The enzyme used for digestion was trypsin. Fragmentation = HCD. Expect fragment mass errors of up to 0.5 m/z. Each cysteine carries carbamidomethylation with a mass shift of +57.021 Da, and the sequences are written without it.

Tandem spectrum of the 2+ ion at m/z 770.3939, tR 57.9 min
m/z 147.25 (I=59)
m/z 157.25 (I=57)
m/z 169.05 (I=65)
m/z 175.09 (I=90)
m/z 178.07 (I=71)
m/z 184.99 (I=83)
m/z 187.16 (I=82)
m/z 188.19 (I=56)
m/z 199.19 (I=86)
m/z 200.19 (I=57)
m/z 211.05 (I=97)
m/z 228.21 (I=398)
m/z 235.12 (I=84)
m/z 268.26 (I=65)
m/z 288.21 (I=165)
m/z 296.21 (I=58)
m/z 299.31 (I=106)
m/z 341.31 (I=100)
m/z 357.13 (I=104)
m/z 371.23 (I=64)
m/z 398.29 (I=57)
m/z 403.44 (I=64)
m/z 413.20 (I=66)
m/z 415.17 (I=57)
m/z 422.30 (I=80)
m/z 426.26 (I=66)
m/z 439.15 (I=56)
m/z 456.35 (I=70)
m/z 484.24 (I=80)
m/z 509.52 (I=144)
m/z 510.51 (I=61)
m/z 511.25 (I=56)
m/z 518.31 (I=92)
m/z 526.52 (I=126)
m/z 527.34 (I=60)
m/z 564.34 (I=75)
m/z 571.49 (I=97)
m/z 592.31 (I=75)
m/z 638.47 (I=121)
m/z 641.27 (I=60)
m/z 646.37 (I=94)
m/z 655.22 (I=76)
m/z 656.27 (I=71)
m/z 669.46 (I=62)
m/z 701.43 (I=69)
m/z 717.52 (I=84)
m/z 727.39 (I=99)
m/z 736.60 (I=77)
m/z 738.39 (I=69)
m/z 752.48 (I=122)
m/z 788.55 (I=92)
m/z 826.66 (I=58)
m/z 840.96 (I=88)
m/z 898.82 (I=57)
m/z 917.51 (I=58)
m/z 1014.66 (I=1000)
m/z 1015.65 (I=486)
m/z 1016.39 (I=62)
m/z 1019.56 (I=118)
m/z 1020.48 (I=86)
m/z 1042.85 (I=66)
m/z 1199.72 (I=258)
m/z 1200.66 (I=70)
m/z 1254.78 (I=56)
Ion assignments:
157.25	y1-H2O+
175.09	y1+
211.05	b2-NH3+
228.21	b2+
288.21	y2+
341.31	b3+
398.29	b4+
403.44	y3+
509.52	b5-NH3+
510.51	b5-NH3+ M+1
518.31	y4+
526.52	b5+
527.34	b5+ M+1
646.37	y5+
717.52	y6+
752.48	b7+
788.55	y7+
917.51	y8+
1014.66	y9+
1015.65	y9+ M+1
1199.72	y11+
1200.66	y11+ M+1
Putative IDs:
1. LNLGQPEAAQDDIR (99%)
Mods: none
Elemental formula: C64H106N20O24
Calculated mass: 1538.7689 Da
Error: +2.8 ppm
Intensity explained: 55%
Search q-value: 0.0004
From protein: Tetratricopeptide repeat protein (DR_A0288, Q9RYM4)
Position in protein: 122-135
Organism: Deinococcus radiodurans
Neutral mass: 1538.773 Da
Order taken from the database: L1-N2